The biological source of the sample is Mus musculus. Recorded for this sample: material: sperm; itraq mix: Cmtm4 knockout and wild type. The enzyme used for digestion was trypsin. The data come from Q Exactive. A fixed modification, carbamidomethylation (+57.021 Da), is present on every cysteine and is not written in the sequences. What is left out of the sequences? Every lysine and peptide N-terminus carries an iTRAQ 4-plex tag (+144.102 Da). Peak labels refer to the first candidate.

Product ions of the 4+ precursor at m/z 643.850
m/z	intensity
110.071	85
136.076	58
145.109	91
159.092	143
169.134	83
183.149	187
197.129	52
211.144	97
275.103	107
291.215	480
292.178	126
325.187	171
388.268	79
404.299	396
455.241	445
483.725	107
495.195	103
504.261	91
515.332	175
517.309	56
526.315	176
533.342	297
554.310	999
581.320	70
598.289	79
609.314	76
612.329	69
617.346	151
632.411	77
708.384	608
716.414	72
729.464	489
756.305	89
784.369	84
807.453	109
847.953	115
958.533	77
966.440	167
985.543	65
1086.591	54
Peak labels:
291.22	y1 +K
404.30	y2 +I
533.34	y3 +E
632.41	y4 +V
729.46	y5 +P
958.53	y7 +ND
1086.59	y8 +Q
612.33	y9^2 +H
847.95	y13^2
292.18	b1 +F
455.24	b2 +Y
554.31	b3 +V
708.38	b5 +PG
807.45	b6 +V
515.33	y3-H2O
526.32	a3
169.13	int VP-CO
183.15	int PI-CO
197.13	int VP
211.14	int PI
325.19	int PIN
495.20	int HQND
609.31	int PINFH
110.07	immonium H
136.08	immonium Y
145.11	whole tag
Plausible peptides:
* FYVPGVAPINFHQNDPVEIK (99%)
Mods: only the fixed ones; Chemical formula: C116[13C]6H182N28[15N]2O31; Cleavages seen: 14 of 19; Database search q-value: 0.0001; From protein: Transmembrane 9 superfamily member 4 (Tm9sf4, Q8BH24)